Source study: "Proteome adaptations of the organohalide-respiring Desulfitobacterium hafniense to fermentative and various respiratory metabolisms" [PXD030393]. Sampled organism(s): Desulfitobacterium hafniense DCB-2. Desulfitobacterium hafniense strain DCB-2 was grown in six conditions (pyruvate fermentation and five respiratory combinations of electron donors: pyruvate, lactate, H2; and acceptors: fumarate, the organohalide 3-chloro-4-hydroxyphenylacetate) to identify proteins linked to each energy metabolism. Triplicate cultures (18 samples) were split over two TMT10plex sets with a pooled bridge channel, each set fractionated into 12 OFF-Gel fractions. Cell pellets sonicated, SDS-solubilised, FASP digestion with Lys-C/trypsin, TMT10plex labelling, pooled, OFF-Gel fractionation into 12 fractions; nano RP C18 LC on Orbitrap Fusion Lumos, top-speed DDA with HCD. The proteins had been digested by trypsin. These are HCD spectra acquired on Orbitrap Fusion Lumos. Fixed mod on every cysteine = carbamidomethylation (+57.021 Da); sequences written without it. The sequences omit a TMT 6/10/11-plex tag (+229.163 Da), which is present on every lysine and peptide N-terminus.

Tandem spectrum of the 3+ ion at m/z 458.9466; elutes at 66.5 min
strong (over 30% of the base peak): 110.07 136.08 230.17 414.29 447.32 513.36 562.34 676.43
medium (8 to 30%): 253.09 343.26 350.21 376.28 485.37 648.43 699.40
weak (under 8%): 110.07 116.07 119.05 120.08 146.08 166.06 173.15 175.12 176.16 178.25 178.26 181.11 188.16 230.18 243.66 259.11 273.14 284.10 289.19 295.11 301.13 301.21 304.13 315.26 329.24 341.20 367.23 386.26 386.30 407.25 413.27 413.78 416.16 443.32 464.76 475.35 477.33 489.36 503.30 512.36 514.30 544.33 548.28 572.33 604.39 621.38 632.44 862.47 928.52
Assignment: LAVYHDAK
P(correct): 0.99
Precursor mass error: +7.8 ppm; Matched intensity: 87%; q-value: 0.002; Protein: Peptidase C14, ICE, catalytic subunit p20, active site (Dhaf_4147, B8FTR3); Residues: 374-381; Precursor neutral mass: 1373.818 Da; Peptide ends: one end was not made by the enzyme
Fragment assignments: {"immonium H": 110.07, "immonium Y": 136.08, "whole tag": 230.17, "int. HD": 253.09, "int. YH-28": 273.14, "int. YH": 301.13, "a1": 315.26, "y4-18^2": 341.20, "b1": 343.26, "y4^2": 350.21, "y1": 376.28, "a2": 386.30, "b5^2": 407.25, "b2": 414.29, "int. YHD": 416.16, "y2": 447.32, "b6^2": 464.76, "a3": 485.37, "b3": 513.36, "y3-18": 544.33, "y3": 562.34, "a4": 648.43, "b4": 676.43, "y4": 699.40, "y5": 862.47, "b6": 928.52}